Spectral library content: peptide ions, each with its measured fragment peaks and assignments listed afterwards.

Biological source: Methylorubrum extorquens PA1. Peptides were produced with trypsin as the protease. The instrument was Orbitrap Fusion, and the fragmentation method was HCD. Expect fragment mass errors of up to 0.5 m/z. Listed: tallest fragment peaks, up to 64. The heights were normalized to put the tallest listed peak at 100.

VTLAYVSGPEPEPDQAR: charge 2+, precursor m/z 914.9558
136.09 27 imm. Y
183.18 50 b2-H2O+
201.11 47 b2+
286.16 60 a3+
296.18 69 b3-H2O+
311.35 23
314.27 27 b3+
348.19 62
373.15 21
374.22 29 y3+
384.36 21
385.16 61 b4+
389.02 20
407.15 19
417.20 25
421.30 32
428.58 18
429.26 19
431.08 51
432.11 19
449.27 32
454.37 25
455.53 19
463.72 21
472.22 19 y4-NH3+
503.37 25
511.10 24
512.21 32
516.28 23
520.18 73
530.35 71 b5-H2O+
531.35 25 b5-H2O+ 13C
534.35 24
548.37 58 b5+
568.22 23 y5-H2O+
586.41 72 y5+
587.41 49
600.29 22
629.34 26 b6-H2O+
641.92 27
717.70 22
731.29 19
774.43 23
779.26 19
812.40 100 y7+
813.49 52 y7+ 13C
814.40 19
866.66 30
906.14 27 precursor-H2O++
907.02 31
917.58 19
1038.56 60 y9+
1039.64 64
1095.55 71 y10+
1096.59 77 b11-H2O+
1133.84 18
1137.49 21
1165.23 26
1182.64 79 y11+
1183.54 95
1239.62 18
1281.72 41 y12+
1282.79 49
1445.75 35
Chance of being right: 99%

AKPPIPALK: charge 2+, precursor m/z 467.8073
112.22 3
114.23 2
120.25 2
129.13 56 y1-H2O+
130.07 4
136.10 4
139.12 2
141.12 2
147.19 2 y1+
155.15 3
157.06 6
158.12 5
169.23 2
175.16 4
183.07 3 b2-NH3+
200.11 12 b2+
203.13 6
217.32 2
231.08 2
258.05 2
259.16 3
260.14 2
272.17 2
276.08 6
280.13 2
287.14 2
288.18 2
303.20 3
304.14 22
305.15 4
308.25 2
318.98 2
319.74 7
356.73 2
368.32 66 y7++
390.76 2
404.38 2
421.31 2
422.20 3
423.21 2
426.34 3
428.31 10 y4+
432.45 3
439.20 100
440.22 26
445.06 2
449.40 4
450.14 4
451.10 2
492.30 3
531.19 2
579.42 4
589.37 6
590.31 2
607.48 3
638.51 11 y6+
639.42 4 y6+ 13C
704.59 5
705.39 2
708.58 8
717.49 2
735.55 22 y7+
736.47 7 y7+ 13C
779.52 7
Chance of being right: 98%